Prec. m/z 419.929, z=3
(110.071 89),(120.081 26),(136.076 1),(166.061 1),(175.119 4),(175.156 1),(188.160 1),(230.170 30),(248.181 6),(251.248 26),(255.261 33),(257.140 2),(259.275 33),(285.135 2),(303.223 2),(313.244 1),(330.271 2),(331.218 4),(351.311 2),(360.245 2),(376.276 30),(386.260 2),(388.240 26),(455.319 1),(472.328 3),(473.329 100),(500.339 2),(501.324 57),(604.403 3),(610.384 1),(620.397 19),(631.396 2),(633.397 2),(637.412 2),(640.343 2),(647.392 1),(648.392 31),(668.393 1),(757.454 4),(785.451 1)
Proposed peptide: (tmt)-TGIFHPK(tmt)
How sure: near certain
Other contenders: none in contention
Formula: C54[13C]8H98N12[15N]2O13
Matched intensity: 76%
Backbone bonds with an ion: 6 of 6
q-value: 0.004
Stretches of unproven order: none
Assignments: 110.071 Imm-H; 120.081 Imm-F; 230.170 tag ion; 257.140 int FH-CO; 285.135 int FH; 303.223 a(1)+; 331.218 b(1)+; 360.245 a(2)+; 376.276 y(1)+; 388.240 b(2)+; 455.319 y(2)-H2O+; 473.329 y(2)+; 501.324 b(3)+; 610.384 y(3)+; 620.397 a(4)+; 648.392 b(4)+; 757.454 y(4)+; 785.451 b(5)+

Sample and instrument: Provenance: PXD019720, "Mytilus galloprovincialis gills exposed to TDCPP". The sample was prepared from Mytilus galloprovincialis. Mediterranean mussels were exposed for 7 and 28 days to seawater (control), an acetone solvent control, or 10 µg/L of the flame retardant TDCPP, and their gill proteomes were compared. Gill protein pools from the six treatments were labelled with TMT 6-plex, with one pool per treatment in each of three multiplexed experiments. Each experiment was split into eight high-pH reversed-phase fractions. Conditions of this sample: run type: fraction series; material: gills; mixed conditions: control, solvent control (acetone) and TDCPP 10 µg/L at 7 and 28 days; extract: high pH reversed-phase peptide fraction; fraction: fraction 8. The proteins underwent trypsin digestion. Recorded on LTQ Orbitrap Elite.